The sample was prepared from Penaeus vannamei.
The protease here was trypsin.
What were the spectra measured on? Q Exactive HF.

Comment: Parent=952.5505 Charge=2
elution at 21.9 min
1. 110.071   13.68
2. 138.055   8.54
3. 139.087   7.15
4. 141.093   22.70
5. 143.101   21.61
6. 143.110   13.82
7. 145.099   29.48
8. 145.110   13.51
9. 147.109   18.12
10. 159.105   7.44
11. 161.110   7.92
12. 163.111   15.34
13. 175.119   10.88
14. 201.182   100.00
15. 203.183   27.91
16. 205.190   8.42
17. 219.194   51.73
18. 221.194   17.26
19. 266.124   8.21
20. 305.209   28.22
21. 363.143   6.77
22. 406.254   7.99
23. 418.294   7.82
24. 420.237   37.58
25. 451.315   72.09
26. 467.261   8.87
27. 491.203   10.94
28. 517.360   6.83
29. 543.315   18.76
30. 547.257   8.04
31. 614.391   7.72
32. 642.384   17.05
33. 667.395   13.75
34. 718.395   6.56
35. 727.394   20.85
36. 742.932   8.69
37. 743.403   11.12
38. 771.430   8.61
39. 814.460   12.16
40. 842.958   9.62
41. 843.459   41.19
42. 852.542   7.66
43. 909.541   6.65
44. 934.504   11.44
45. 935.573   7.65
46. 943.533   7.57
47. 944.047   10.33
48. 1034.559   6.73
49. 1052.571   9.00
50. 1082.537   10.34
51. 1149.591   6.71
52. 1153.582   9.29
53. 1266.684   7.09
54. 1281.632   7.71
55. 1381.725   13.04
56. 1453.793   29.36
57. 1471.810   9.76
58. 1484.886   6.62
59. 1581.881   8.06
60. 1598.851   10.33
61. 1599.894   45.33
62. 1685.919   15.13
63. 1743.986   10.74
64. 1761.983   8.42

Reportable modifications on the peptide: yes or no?
Yes, the peptide bears an iTRAQ 8-plex tag on the N-terminus, an iTRAQ 8-plex tag on K2 and an iTRAQ 8-plex tag on K8.

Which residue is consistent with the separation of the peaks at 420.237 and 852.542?
The peaks are 432.305 apart, matching lysine (K) with an iTRAQ 8-plex tag with residue mass 432.300.

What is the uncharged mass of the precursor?
1903.086 Da [(m/z − 1.00728) × 2].

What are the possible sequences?
- (+304.21)-DK(+304.21)THFTDK(+304.21), 0.90

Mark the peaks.
  110.071 imm. H
  420.237 b1
  451.315 y1
  467.261 y5-H2O 2+
  667.395 y3
  718.395 b7-H2O 2+
  727.394 b7 2+
  742.932 y7 2+
  814.460 y4
  852.542 b2
  934.504 y5-NH3
  935.573 b3-H2O
  943.533 p-H2O 2+
  944.047 p-NH3 2+
  1034.559 y6-H2O
  1052.571 y6
  1453.793 b7
  1484.886 y7

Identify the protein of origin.
Eukaryotic peptide chain release factor subunit 1 (C7M84_018031, A0A3R7MKF3), residues 358 to 365.

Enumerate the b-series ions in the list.
b1, b2 and b7.

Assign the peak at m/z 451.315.
The m/z 451.315 peak is y1, meaning the last residue (K), charge 1+.

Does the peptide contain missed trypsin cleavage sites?
Number missed: 1, directly after K2.